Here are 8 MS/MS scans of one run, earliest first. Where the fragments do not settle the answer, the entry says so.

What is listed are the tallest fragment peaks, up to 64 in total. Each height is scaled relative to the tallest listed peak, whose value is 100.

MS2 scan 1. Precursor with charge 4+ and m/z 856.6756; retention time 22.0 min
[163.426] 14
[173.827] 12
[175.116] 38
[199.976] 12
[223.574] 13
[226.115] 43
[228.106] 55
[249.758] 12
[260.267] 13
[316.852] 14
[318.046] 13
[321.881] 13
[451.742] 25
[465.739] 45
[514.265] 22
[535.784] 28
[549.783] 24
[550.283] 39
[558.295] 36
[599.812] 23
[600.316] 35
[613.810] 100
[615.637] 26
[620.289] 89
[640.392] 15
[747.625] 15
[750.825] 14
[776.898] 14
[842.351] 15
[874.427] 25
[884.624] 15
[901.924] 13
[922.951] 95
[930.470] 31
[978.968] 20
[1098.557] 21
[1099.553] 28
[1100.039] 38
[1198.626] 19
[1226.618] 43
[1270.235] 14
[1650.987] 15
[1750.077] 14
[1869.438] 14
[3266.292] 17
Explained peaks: 175.116 y1 +R; 620.289 y6; 874.427 y15++; 922.951 y16++ +P; 615.637 y16+++; 930.470 b6; 465.739 b6++; 514.265 b7++ +P; 1098.557 b8 +A; 549.783 b8++; 1226.618 b9 +Q; 613.810 b9++; 1198.626 a9; 226.115 int QP; 640.392 int PK(tmt)GQ; 1099.553 b8 13C
Putative peptide: (tmt)-ARSEEQPAQPQQPPK(tmt)GQSQASN(deam)GTGTER
Probability correct: 85%
Other candidates: none close
Molecular formula: C135[13C]8H233N43[15N]2O52; Calculated monoisotopic mass: 3422.7180 Da; Observed mass: 3422.673 Da; Order taken from the database: A1-Q6, P10-Q12, P14-N22, G23-E27

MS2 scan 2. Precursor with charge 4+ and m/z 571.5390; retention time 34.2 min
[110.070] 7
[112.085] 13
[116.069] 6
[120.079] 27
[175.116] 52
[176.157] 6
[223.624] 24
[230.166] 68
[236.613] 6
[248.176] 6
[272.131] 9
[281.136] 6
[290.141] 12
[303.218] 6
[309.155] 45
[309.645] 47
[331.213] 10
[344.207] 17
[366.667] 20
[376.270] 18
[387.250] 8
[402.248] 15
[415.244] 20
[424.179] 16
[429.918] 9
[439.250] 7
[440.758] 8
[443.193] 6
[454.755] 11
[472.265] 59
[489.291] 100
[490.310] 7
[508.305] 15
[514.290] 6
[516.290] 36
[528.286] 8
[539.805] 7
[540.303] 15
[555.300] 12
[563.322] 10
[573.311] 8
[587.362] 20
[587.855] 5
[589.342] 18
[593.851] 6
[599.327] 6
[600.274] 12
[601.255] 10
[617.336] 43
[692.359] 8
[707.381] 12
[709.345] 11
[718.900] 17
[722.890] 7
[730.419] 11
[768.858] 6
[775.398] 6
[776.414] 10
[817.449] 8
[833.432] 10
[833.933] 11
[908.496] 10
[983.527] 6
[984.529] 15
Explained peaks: 175.116 y1 +R; 290.141 y2 +D; 223.624 y3++ +R; 309.155 y5++ +GN; 366.667 y6++ +N(deam); 424.179 y7++ +N(deam); 331.213 b1 +(tmt)-T; 402.248 b2 +A; 516.290 b3 +N; 617.336 b4 +T; 730.419 b5 +I; 817.449 b6 +S; 587.855 b7++ +K(tmt); 718.900 b9++ +FD; 776.414 b10++ +N(deam); 833.933 b11++ +N(deam); 272.131 y2-H2O; 600.274 y5-NH3; 768.858 y11-NH3++; 599.327 b4-H2O; 303.218 a1; 589.342 a4; 443.193 int N(deam)GNR; 707.381 int SK(tmt)FD; 112.085 imm R-NH3; 120.079 imm F; 230.166 whole tag
Putative peptide: (tmt)-TANTISK(tmt)FDN(deam)N(deam)GNRDR
Probability correct: 85%
Other candidates: (tmt)-TANTISK(tmt)FDNN(deam)GN(deam)RDR 10%
Same sequence; the site is what is uncertain.
Molecular formula: C89[13C]8H157N27[15N]2O34; Calculated monoisotopic mass: 2282.1657 Da; Observed mass: 2282.127 Da; Order taken from the database: F8-D9, G12-N13

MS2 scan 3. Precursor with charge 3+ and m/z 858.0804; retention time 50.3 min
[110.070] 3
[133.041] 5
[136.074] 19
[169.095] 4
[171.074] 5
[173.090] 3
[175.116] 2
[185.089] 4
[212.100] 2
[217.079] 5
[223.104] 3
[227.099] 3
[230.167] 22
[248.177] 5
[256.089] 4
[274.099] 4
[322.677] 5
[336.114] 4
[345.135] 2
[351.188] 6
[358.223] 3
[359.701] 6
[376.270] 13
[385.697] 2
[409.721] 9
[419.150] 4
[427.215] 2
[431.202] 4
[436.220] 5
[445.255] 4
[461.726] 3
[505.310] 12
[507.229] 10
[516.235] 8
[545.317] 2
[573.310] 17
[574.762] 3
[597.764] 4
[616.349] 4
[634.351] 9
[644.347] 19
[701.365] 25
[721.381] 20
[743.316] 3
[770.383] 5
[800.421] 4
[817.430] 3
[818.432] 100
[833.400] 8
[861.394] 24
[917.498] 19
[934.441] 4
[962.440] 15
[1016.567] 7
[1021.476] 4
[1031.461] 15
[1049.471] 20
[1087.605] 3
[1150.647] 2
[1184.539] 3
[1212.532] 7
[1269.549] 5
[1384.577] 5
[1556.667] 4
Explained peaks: 376.270 y1 +K(tmt); 505.310 y2 +E; 634.351 y3 +E; 721.381 y4 +S; 818.432 y5 +P; 409.721 y5++; 917.498 y6 +V; 1016.567 y7 +V; 1087.605 y8 +A; 358.223 b2 +(tmt)-GA; 445.255 b3 +S; 573.310 b4 +Q; 644.347 b5 +A; 701.365 b6 +G; 861.394 b7 +C(cam); 962.440 b8 +T; 1049.471 b9 +S; 1212.532 b10 +Y; 1269.549 b11 +G; 1384.577 b12 +D; 1556.667 b14 +TA; 800.421 y5-H2O; 1031.461 b9-H2O; 545.317 a4; 616.349 a5; 833.400 a7; 934.441 a8; 1021.476 a9; 1184.539 a10; 173.090 int TA; 185.089 int PS; 217.079 int DT; 256.089 int GDT-H2O; 274.099 int GDT; 336.114 int YGD; 345.135 int GDTA; 133.041 imm C(cam); 136.074 imm Y; 230.167 whole tag
Putative peptide: (tmt)-GASQAGC(cam)TSYGDTAVVPSEEK(tmt)
Probability correct: 99%
Other candidates: none close
Molecular formula: C102[13C]8H176N26[15N]2O40S; Calculated monoisotopic mass: 2571.2528 Da; Observed mass: 2571.219 Da; Order taken from the database: G1-A2

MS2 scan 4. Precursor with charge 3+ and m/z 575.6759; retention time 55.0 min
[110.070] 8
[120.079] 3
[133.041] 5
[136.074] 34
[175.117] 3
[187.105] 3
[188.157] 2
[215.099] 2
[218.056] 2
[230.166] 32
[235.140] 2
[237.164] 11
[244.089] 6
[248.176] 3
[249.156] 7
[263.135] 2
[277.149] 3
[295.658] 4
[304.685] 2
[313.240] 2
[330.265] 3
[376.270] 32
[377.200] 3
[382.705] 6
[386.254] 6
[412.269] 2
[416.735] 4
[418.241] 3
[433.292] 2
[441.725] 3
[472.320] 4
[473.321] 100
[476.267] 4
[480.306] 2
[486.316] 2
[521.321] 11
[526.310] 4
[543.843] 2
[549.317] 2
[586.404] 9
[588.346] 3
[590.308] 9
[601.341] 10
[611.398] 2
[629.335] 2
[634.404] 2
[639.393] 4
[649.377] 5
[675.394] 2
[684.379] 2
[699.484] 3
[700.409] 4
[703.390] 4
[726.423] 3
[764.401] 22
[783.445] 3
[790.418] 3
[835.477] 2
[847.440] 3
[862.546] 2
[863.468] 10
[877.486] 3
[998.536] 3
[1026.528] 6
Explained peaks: 376.270 y1 +K(tmt); 473.321 y2 +P; 237.164 y2++; 586.404 y3 +L; 699.484 y4 +L; 862.546 y5 +Y; 521.321 b2 +YK(tmt); 649.377 b3 +Q; 764.401 b4 +D; 382.705 b4++; 863.468 b5 +V; 1026.528 b6 +Y; 835.477 a5; 998.536 a6; 187.105 int DV-CO; 215.099 int DV; 235.140 int VY-CO; 244.089 int QD; 249.156 int YL-CO; 263.135 int VY; 277.149 int YL; 486.316 int K(tmt)Q; 601.341 int K(tmt)QD; 700.409 int K(tmt)QDV; 136.074 imm Y; 230.166 whole tag
Putative peptide: YK(tmt)QDVYLLPK(tmt)
Probability correct: 99%
Other candidates: none close
Molecular formula: C77[13C]8H135N15[15N]2O20; Calculated monoisotopic mass: 1724.0278 Da; Observed mass: 1724.006 Da; Order taken from the database: Y1-K2

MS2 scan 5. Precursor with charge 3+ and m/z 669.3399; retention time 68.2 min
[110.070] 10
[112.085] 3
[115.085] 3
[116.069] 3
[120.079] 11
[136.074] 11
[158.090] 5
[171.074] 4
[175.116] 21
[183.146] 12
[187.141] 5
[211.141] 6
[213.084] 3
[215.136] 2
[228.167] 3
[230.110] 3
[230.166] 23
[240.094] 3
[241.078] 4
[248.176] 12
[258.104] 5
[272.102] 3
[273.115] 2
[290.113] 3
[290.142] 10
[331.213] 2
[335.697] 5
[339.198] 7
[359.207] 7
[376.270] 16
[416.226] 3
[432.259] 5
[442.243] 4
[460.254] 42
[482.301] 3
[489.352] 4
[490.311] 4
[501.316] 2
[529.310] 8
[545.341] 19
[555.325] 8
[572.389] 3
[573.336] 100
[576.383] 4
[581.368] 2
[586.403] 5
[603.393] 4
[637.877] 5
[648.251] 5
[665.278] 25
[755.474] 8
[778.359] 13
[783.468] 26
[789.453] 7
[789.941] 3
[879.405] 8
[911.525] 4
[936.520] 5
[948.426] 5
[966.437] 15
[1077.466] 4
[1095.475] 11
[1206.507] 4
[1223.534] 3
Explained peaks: 175.116 y1 +R; 290.142 y2 +D; 665.278 y5 +YT(-h2o)E; 778.359 y6 +L; 879.405 y7 +T; 966.437 y8 +S; 1095.475 y9 +E; 1223.534 y10 +Q; 359.207 b1 +(tmt)-E; 460.254 b2 +T; 573.336 b3 +I; 783.468 b5 +PL; 911.525 b6 +Q; 158.090 y1-NH3; 273.115 y2-NH3; 648.251 y5-NH3; 948.426 y8-H2O; 1077.466 y9-H2O; 1206.507 y10-NH3; 442.243 b2-H2O; 555.325 b3-H2O; 331.213 a1; 432.259 a2; 545.341 a3; 755.474 a5; 183.146 int IP-CO; 187.141 int TI-CO; 211.141 int IP; 213.084 int T(-h2o)E; 215.136 int TI; 230.110 int QE-CO; 240.094 int QE-H2O; 258.104 int QE; 339.198 int PLQ; 112.085 imm R-NH3; 136.074 imm Y; 230.166 whole tag
Putative peptide: (tmt)-ETIPLQESTLYT(-h2o)EDR
Probability correct: 70%
Other candidates: (tmt)-ETIPLQESTLYTE(-h2o)DR 20%
Same sequence; the site is what is uncertain.
Observed mass: 2004.998 Da

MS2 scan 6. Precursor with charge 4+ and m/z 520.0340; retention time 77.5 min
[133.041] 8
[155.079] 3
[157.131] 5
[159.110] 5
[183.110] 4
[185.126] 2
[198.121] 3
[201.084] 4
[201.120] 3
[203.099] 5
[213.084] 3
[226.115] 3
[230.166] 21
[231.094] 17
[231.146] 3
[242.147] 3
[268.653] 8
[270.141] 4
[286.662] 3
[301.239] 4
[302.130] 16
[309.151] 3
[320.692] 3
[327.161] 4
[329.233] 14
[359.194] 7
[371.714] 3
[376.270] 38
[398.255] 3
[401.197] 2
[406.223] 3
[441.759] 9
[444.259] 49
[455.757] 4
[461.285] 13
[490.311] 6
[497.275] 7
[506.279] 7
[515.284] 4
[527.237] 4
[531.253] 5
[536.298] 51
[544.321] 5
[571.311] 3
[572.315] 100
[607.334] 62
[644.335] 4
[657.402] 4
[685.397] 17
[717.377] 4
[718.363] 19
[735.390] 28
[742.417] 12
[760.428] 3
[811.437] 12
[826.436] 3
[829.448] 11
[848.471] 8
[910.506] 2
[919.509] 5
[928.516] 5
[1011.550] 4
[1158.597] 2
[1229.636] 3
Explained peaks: 376.270 y1 +K(tmt); 536.298 y2 +C(cam); 268.653 y2++; 607.334 y3 +A; 735.390 y4 +Q; 848.471 y5 +I; 919.509 y6 +A; 329.233 b1 +(tmt)-V; 444.259 b2 +N(deam); 572.315 b3 +Q; 685.397 b4 +I; 742.417 b5 +G; 829.448 b6 +S; 928.516 b7 +V; 1158.597 b9 +TE; 1229.636 b10 +A; 717.377 y4-H2O; 718.363 y4-NH3; 811.437 b6-H2O; 910.506 b7-H2O; 1011.550 b8-H2O; 301.239 a1; 544.321 a3; 657.402 a4; 157.131 int AI-CO; 183.110 int VT-H2O; 185.126 int AI; 201.084 int EA; 201.120 int VT; 203.099 int TE-CO; 213.084 int TE-H2O; 231.094 int TE; 242.147 int QI; 302.130 int TEA; 401.197 int VTEA; 133.041 imm C(cam); 230.166 whole tag
Putative peptide: (tmt)-VN(deam)QIGSVTEAIQAC(cam)K(tmt)
Probability correct: 98%
Other candidates: none close
Molecular formula: C83[13C]8H155N21[15N]2O29S; Calculated monoisotopic mass: 2076.1291 Da; Observed mass: 2076.107 Da; Order taken from the database: T8-E9

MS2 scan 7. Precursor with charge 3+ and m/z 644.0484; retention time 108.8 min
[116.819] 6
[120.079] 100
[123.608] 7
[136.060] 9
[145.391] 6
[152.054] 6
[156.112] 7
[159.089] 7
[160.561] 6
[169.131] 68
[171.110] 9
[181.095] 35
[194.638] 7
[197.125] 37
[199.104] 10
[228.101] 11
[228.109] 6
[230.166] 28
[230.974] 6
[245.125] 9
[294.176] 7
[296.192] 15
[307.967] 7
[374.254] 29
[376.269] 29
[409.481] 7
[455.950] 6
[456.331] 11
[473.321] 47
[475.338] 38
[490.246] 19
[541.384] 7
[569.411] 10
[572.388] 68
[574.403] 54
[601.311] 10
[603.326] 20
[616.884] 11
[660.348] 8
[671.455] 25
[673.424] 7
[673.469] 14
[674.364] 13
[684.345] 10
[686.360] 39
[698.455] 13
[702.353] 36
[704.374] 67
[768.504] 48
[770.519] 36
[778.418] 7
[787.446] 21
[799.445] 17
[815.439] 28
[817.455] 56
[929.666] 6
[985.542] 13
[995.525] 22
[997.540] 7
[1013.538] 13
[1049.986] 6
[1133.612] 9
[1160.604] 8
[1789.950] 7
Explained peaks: 376.269 y1 +K(tmt); 475.338 y2 +V; 574.403 y3 +V; 673.469 y4 +V; 770.519 y5 +P; 601.311 b3 +(tmt)-E(-h2o)M(ox)L; 702.353 b4 +T; 815.439 b5 +L; 1013.538 b7 +PT; 1160.604 b8 +F; 684.345 b4-H2O; 995.525 b7-H2O; 674.364 a4; 787.446 a5; 985.542 a7; 296.192 int PVV; 120.079 imm F; 230.166 whole tag
Putative peptide: (tmt)-E(-h2o)M(ox)LTLPTFPVVVK(tmt)
Probability correct: 60%
Other candidates: (tmt)-EM(ox)LT(-h2o)LPTFPVVVK(tmt) 30%
Same sequence; the site is what is uncertain.
Observed mass: 1929.123 Da

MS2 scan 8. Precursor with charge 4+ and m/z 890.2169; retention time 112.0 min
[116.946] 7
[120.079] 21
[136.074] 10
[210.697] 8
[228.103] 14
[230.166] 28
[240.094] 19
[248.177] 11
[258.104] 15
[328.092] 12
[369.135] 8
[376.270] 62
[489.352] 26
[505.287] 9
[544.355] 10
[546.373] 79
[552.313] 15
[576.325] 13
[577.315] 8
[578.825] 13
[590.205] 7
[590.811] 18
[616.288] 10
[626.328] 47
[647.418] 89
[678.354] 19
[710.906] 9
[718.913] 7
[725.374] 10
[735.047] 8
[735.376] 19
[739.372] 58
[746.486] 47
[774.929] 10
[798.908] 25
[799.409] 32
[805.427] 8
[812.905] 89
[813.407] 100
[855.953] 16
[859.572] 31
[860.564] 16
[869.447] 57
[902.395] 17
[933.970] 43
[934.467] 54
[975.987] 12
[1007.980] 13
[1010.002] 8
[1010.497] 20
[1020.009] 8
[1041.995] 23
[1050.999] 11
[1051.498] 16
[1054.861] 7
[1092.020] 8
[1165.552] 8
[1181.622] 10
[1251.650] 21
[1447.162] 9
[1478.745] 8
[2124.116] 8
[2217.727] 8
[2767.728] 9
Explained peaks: 376.270 y1 +K(tmt); 489.352 y2 +I; 546.373 y3 +G; 647.418 y4 +T; 746.486 y5 +V; 859.572 y6 +L; 505.287 b2 +(tmt)-QF; 576.325 b3 +A; 590.811 b8++; 1251.650 b9 +A; 626.328 b9++; 739.372 b11++ +PE; 812.905 b12++ +F; 869.447 b13++ +I; 933.970 b14++ +E; 1050.999 b16++ +M(ox)S; 1041.995 b16-H2O++; 1092.020 b17-NH3++; 240.094 int EQ-H2O; 258.104 int EQ; 616.288 int PEFIE; 120.079 imm F; 230.166 whole tag; 813.407 b12++ 13C; 934.467 b14++ 13C; 1051.498 b16++ 13C
Putative peptide: (tmt)-QFAPIH(cam)AEAPEFIEM(ox)SVEQEILVTGIK(tmt)
Probability correct: 70%
Other candidates: none close
Observed mass: 3556.838 Da

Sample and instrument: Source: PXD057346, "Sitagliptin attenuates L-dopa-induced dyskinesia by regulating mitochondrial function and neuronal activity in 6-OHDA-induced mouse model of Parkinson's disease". Sample: Mus musculus. The study tests whether sitagliptin, an antidiabetic drug, reduces L-dopa-induced dyskinesia in a mouse model of Parkinson's disease made by unilateral 6-OHDA lesion. Lesioned mice received L-dopa with vehicle or with sitagliptin for 11 days, and striatal proteomes were compared by TMT 11-plex labelling with high-pH fractionation. Cleaved with trypsin. The measurements used Orbitrap Exploris 240 as the mass spectrometer and HCD for fragmentation.